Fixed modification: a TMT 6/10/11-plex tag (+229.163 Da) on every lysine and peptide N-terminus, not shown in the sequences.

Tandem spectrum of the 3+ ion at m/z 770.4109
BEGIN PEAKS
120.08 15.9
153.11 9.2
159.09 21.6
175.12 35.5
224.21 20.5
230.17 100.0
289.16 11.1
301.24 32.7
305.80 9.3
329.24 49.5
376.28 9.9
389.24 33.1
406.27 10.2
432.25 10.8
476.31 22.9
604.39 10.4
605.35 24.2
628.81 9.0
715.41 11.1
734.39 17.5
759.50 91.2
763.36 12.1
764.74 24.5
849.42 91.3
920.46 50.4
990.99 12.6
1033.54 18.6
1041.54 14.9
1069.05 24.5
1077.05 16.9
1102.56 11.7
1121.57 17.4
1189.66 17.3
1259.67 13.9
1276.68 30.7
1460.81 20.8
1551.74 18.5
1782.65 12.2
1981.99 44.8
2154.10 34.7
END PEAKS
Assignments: y1 175.12, y2 289.16, y4 759.50, y7 1189.66, y8 1276.68, y10 1460.81, y14(2+) 990.99, b1 329.24, b2 476.31, b3 605.35, b4 734.39, b5 849.42, b6 920.46, b7 1033.54, y8-NH3 1259.67, b8-H2O 1102.56, a1 301.24, precursor-NH3(3+) 764.74, imm F 120.08, imm W 159.09, tag ion 230.17
Candidate: VFEEDALSWEDKLNR [99%]
PTMs: only the fixed ones
Calculated monoisotopic mass: 2308.2105 Da
Matched intensity: 68%
Bond coverage: 11 of 14
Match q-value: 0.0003
Protein match: Cytoplasmic dynein 1 heavy chain 1 (DYNC1H1, A0A8C0S0J3)
Protein's organism: Canis lupus
Precursor neutral mass: 2308.211 Da
Order not fixed by the main ion series: W9-D11, K12-L13

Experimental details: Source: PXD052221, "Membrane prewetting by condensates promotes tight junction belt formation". Sample from Canis lupus familiaris. Sample conditions: strain: MDCK-II. Digested with trypsin. Instrument: Orbitrap Fusion Lumos.